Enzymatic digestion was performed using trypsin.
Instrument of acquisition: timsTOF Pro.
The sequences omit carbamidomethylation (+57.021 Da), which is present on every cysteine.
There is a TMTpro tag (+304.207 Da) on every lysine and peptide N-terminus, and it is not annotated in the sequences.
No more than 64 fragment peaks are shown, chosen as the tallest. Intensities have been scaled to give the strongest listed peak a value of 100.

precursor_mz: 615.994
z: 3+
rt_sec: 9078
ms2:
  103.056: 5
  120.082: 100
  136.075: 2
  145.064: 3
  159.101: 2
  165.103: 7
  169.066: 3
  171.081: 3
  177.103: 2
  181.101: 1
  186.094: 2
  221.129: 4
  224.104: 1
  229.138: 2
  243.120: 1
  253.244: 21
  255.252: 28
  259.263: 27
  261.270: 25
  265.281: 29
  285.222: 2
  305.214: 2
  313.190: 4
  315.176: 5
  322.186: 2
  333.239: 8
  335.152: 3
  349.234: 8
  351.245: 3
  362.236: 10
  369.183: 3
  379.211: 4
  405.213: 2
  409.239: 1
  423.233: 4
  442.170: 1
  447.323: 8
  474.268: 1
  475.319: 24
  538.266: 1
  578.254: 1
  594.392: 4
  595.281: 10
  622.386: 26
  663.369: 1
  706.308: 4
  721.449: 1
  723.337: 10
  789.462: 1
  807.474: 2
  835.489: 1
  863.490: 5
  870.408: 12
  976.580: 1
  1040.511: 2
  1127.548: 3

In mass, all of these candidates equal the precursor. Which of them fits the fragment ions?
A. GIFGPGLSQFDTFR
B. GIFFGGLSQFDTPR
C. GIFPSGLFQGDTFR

C, that is, GIFPSGLFQGDTFR. The b and y ions that match come to 6 for A, 3 for B and 13 for C.

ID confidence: confident
Peak labels: y2 = 322.19, y3 = 423.23, y4 = 538.27, y5 = 595.28, y6 = 723.34, y7 = 870.41, y9 = 1040.51, y10 = 1127.55, b1 = 362.24, b2 = 475.32, b3 = 622.39, b6 = 863.49, b7 = 976.58, y5-NH3 = 578.25, y6-NH3 = 706.31, a2 = 447.32, a3 = 594.39, internal SGLF = 405.21, immonium F = 120.08, whole tag = 305.21